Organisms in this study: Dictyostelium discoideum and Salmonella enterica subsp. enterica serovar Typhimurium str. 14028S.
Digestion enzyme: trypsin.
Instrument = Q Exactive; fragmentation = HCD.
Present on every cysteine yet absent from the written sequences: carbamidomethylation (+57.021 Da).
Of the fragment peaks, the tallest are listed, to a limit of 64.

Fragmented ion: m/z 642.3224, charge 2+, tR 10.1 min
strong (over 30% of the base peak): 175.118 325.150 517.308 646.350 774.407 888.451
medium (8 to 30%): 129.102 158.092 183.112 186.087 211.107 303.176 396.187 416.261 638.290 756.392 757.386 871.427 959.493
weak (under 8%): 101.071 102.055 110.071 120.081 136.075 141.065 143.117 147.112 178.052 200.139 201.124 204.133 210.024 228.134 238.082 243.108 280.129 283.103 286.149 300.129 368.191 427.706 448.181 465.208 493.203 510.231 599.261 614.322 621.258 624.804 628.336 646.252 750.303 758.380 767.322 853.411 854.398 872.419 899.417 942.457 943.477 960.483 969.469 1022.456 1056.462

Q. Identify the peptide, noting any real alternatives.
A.
- (pyro)-QVNANQETLQR: 99%

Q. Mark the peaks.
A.
175.118  y1
303.176  y2
416.261  y3
517.308  y4
646.350  y5
774.407  y6
888.451  y7
959.493  y8
211.107  b2
325.150  b3
396.187  b4
510.231  b5
638.290  b6
767.322  b7
158.092  y1-17
286.149  y2-17
628.336  y5-18
756.392  y6-18
757.386  y6-17
871.427  y7-17
942.457  y8-17
493.203  b5-17
621.258  b6-17
750.303  b7-17
183.112  a2
368.191  a4
186.087  int. NA
243.108  int. NQ
300.129  int. NAN
101.071  Imm-Q
102.055  Imm-E

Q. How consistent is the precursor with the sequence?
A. The m/z should be 642.3206 in theory, so the error is +2.9 ppm.

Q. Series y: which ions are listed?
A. y1, y2, y3, y4, y5, y6, y7 and y8.

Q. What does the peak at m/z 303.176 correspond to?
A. Ion: y2. m/z: 303.176. Corresponds to the last 2 residues (QR), charge 1+.